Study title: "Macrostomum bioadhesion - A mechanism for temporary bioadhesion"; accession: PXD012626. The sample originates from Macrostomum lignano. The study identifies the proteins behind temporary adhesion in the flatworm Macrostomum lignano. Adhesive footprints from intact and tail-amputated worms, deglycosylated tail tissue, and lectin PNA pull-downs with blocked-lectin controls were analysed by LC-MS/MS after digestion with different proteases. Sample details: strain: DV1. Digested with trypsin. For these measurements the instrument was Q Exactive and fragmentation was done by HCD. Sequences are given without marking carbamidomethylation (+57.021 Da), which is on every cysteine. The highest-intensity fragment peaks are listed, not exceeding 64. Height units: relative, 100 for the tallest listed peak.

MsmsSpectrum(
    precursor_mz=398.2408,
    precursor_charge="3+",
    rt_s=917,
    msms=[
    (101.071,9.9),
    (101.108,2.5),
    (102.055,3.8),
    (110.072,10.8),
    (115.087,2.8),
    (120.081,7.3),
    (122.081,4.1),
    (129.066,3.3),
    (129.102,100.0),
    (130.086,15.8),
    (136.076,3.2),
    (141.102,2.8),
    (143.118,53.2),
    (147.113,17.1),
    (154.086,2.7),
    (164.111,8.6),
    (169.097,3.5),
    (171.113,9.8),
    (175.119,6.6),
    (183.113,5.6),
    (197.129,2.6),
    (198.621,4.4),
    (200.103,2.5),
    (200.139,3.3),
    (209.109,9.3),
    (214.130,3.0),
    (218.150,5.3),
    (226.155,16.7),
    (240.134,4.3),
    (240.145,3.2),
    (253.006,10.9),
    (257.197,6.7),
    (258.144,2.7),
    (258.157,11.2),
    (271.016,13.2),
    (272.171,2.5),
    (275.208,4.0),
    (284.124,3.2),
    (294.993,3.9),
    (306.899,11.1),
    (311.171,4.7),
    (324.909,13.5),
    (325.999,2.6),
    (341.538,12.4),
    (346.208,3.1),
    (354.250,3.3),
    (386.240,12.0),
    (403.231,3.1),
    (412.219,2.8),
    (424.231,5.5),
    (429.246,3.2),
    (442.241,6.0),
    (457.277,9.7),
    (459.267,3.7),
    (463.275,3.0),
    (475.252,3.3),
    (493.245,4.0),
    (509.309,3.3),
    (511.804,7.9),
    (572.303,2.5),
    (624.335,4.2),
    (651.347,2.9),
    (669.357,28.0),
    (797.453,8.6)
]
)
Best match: AVPKKPDAPAAK (99%)
Mods: none
Calculated mass: 1191.6976 Da
Precursor error: +2.5 ppm
Explained intensity: 57%
Observed mass: 1191.701 Da
Residues whose order the peaks leave open: A1-V2, P9-A10
Fragment ions: 101.108 -> imm K, 129.102 -> y1-H2O, 130.086 -> y1-NH3, 143.118 -> a2, 147.113 -> y1, 171.113 -> b2, 200.139 -> y2-H2O, 218.150 -> y2, 240.134 -> int APA, 284.124 -> int PDA, 311.171 -> int APAA, 341.538 -> y10+++, 354.250 -> int PKK, 386.240 -> y4, 412.219 -> int KPDA, 457.277 -> y5, 463.275 -> y9++, 511.804 -> y10++, 572.303 -> y6, 651.347 -> y7-H2O, 669.357 -> y7, 797.453 -> y8